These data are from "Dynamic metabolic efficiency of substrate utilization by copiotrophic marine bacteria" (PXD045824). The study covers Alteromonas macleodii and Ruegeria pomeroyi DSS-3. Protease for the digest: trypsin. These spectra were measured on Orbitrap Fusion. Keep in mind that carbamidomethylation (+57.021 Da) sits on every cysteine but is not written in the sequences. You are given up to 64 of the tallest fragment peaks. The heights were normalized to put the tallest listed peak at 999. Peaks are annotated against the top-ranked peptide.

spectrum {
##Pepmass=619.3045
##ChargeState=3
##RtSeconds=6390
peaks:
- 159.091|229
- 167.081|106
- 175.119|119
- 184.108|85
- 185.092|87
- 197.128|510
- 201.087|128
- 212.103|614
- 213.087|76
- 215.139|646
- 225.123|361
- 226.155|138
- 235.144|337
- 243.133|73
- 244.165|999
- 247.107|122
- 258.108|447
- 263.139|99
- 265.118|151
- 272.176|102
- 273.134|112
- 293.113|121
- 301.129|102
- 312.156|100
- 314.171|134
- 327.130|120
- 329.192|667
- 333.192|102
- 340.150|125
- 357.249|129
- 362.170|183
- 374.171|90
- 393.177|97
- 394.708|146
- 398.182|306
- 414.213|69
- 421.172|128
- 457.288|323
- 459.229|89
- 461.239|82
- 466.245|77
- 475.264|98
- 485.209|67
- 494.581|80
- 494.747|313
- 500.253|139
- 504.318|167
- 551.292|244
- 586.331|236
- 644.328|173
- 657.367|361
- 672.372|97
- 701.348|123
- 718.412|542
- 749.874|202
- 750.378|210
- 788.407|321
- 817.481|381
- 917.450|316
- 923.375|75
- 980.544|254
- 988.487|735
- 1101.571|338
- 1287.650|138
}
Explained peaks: y1 +R 175.119, y3 +PG 329.192, y4 +K 457.288, y5 +E 586.331, y6 +A 657.367, y7 +M 788.407, y7(2+) 394.708, y8 +E 917.450, y8(2+) 459.229, y9 +A 988.487, y9(2+) 494.747, y10 +L 1101.571, y10(2+) 551.292, y11 +W 1287.650, y11(2+) 644.328, y12(2+) +N 701.348, y13(2+) +P 749.874, y13(3+) 500.253, b2 +EL 243.133, b2-H2O 225.123, b3-H2O 340.150, a2 215.139, internal PN-CO 184.108, internal DP-CO 185.092, internal AE 201.087, internal PN 212.103, internal DP 213.087, internal KP 226.155, internal NW-CO 273.134, internal NW 301.129, internal LAE 314.171, internal DPN 327.130, internal PNW 398.182, internal NWL 414.213, Imm-W 159.091, y13(2+) isotope 750.378
Candidate: ELDPNWLAEMAEKPGR
Match probability: 99%
Could also be: none
Modified residues: none
Elemental formula: C81H126N22O26S
Bonds covered: 13 of 15
Protein match: RNA polymerase sigma factor RpoD (rpoD, Q5LSL7)
Protein positions: 356-371
Species: Ruegeria pomeroyi
Precursor neutral mass: 1854.892 Da
Residues the ladder does not order: E1-L2, P14-G15
Probably co-isolated: GAEYVVDFLPK, 2+, precursor 619.33. Ions: y2 244.165, b3 258.108, y3 357.249, b4 421.172, y4 504.318, y6 718.412, y7 817.481, y8 980.544